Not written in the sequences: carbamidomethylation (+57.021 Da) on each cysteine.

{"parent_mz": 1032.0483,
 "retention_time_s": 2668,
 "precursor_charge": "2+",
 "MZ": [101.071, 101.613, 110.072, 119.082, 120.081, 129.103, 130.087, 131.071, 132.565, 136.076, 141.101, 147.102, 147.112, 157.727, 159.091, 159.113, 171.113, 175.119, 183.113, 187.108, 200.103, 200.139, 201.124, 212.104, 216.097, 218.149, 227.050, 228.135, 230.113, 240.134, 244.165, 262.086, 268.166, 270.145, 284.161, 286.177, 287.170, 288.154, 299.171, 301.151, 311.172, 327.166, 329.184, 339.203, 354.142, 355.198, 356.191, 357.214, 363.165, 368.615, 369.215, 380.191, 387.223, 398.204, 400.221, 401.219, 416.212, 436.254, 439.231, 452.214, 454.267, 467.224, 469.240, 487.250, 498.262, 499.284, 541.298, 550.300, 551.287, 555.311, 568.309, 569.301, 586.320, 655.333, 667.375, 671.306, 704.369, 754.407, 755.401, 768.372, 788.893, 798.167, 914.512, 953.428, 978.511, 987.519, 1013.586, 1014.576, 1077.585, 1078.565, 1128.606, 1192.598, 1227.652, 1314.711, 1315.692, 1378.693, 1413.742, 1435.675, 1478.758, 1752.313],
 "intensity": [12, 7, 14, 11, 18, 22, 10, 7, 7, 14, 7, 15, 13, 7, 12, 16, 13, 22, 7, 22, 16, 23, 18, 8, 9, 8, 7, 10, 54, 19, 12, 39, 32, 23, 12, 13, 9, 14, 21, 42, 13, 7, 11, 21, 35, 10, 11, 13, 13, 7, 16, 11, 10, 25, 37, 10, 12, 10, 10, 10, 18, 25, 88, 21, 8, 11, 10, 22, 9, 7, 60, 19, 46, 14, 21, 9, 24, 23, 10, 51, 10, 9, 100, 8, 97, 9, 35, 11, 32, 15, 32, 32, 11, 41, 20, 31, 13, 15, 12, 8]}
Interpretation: VSVTQAVSVDVPLPYSM(ox)VR (confident)
Mass error: +2.5 ppm | Intensity explained: 49% | Backbone bonds with an ion: 10 of 18 | From protein: Complement C5 isoform X1 (c5, A0A1S3PRG9) | Residues: 829-847 | Observed mass: 2062.082 Da | Order not shown by the fragments: V1-S2, Q5-A6, S8-V9, P12-L13, P14-V18
Matched peaks: imm Q at 101.071, imm Y at 136.076, a2 at 159.113, y1 at 175.119, b2 at 187.108, b3-H2O at 268.166, internal SVT-H2O at 270.145, b3 at 286.177, internal SVT at 288.154, internal QAV at 299.171, internal TQA at 301.151, internal VTQ-H2O at 311.172, internal VTQ at 329.184, internal AVSV at 357.214, b4-H2O at 369.215, b4 at 387.223, internal VTQA at 400.221, internal SVTQ at 416.212, b5-NH3 at 498.262, b6-H2O at 568.309, b6-NH3 at 569.301, b6 at 586.320, b7-H2O at 667.375, y6-CH4SO at 704.369, b8-H2O at 754.407, b8-NH3 at 755.401, y6 at 768.372, y8-CH4SO at 914.512, y8 at 978.511, y9 at 1077.585, y10-CH4SO at 1128.606, y10 at 1192.598, y12-CH4SO at 1314.711, y12 at 1378.693

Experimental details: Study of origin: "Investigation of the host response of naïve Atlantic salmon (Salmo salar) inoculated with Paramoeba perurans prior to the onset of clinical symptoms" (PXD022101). Organism of origin: Salmo salar. Recorded for this sample: material: blood serum. Enzyme: trypsin. Instrument: Q Exactive (fragmentation by HCD).